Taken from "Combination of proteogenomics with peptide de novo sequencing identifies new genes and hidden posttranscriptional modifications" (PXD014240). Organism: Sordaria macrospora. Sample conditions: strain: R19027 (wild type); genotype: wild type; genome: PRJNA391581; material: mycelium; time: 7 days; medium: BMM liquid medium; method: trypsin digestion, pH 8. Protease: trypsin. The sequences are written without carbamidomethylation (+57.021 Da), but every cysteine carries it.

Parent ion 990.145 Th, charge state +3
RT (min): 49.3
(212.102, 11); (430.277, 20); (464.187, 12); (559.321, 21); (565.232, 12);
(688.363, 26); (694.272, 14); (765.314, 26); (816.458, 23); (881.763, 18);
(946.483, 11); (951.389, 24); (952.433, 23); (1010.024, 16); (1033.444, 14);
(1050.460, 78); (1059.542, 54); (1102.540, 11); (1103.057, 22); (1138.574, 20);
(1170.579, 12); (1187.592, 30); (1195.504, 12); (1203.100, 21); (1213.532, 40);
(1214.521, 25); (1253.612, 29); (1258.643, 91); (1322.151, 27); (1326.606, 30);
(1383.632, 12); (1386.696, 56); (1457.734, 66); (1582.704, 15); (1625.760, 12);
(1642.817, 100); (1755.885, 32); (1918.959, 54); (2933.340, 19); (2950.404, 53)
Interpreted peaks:
ion	m/z
b2	212.102
y4	430.277
b4	464.187
y5	559.321
b5	565.232
y6	688.363
b6	694.272
b7	765.314
y7	816.458
b8	951.389
b9-NH3	1033.444
b9	1050.460
y9	1059.542
y19(2+)	1102.540
y10-NH3	1170.579
y10	1187.592
b10-H2O	1195.504
b10	1213.532
y11	1258.643
b11	1326.606
b12	1383.632
y12	1386.696
y13	1457.734
b14	1582.704
y15-NH3	1625.760
y15	1642.817
y16	1755.885
y17	1918.959
Proposed sequence: NPDHTEAWVYLGQAQAQNEKEEAAIR (99%)
Mods: none; Chemical formula: C128H194N38O44; Theoretical neutral mass: 2967.4111 Da; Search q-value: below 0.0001; Precursor neutral mass: 2967.413 Da; Order not fixed by the main ion series: N1-P2, D3-H4, N18-E19, A23-R26